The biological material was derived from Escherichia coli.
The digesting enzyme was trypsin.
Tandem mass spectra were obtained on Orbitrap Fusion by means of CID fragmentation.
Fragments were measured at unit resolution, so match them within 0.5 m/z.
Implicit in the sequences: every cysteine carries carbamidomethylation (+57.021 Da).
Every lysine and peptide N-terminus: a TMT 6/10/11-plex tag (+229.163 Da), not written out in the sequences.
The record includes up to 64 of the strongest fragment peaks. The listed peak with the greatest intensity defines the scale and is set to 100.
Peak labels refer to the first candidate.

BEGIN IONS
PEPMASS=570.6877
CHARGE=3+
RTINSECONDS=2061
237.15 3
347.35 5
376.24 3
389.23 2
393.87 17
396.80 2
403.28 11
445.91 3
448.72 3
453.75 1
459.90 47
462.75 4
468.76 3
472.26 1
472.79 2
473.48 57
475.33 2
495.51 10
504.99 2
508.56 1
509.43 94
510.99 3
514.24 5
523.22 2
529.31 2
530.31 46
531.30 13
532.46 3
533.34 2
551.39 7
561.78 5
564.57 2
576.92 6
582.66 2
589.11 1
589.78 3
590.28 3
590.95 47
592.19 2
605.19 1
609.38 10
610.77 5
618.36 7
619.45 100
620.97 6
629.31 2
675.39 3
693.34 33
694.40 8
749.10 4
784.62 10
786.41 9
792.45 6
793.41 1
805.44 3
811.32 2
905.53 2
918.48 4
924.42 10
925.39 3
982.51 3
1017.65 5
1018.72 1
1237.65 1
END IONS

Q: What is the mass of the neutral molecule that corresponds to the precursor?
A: The neutral mass is 1709.041 Da, from (m/z − 1.00728) × 3.

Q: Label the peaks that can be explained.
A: y1+ at 376.24, y2+ at 473.48, y2++ at 237.15, y3+ at 530.31, y4+ at 693.34, y4++ at 347.35, y5+ at 792.45, y5++ at 396.80, y6+ at 905.53, y8++ at 551.39, b3+ at 609.38, b5+ at 805.44, b5++ at 403.28, b6+ at 918.48, b6++ at 459.90, b7+ at 1017.65, b7++ at 509.43, b8++ at 590.95, b9++ at 619.45, y4-H2O+ at 675.39, y3+ isotope at 531.30, y4+ isotope at 694.40, y5+ isotope at 793.41, b7+ isotope at 1018.72

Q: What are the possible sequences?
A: EHIPVLVYGPK
How sure: 99%
Competing matches: none in contention

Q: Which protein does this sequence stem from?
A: Phosphopentomutase (deoB, P0A6K8), residues 362 to 372.

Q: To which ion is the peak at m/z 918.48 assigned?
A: m/z 918.48, ion b6+, the first 6 residues (EHIPVL), charge 1+.

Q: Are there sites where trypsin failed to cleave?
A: No site was missed.

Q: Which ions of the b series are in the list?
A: b3, b5, b6, b7, b8 and b9.